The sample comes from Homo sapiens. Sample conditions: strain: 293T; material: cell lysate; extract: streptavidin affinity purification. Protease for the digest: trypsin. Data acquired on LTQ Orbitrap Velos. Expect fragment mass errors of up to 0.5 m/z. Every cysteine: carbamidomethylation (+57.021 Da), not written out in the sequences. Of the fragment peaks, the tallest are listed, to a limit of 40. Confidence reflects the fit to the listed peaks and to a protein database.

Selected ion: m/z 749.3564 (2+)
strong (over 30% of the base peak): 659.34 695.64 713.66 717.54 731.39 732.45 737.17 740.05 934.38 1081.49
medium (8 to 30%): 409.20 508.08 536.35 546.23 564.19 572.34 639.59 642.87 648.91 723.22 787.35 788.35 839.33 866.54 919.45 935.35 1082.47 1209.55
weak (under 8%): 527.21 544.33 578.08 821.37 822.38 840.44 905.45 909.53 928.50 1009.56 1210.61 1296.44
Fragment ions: y3+ = 409.20, y4+ = 572.34, y5+ = 659.34, y6+ = 787.35, y7+ = 934.38, y8+ = 1081.49, y9+ = 1209.55, y10++ = 648.91, b5+ = 564.19, b7+ = 839.33, b5-H2O+ = 546.23, b7-H2O+ = 821.37, b7-NH3+ = 822.38, parent-H2O++ = 740.05, y6+ isotope = 788.35, b7+ isotope = 840.44, y7+ isotope = 935.35, y8+ isotope = 1082.47, y9+ isotope = 1210.61
Suggested sequence: NSSQFFQSYVER(+6) (prob. 99%)
Modifications: a heavy SILAC label on R12
Theoretical neutral mass: 1496.6991 Da
Error: -0.6 ppm
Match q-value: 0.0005
Source protein: Cytoskeleton-associated protein 5 (CKAP5, Q14008)
Organism: Homo sapiens
Observed mass: 1496.698 Da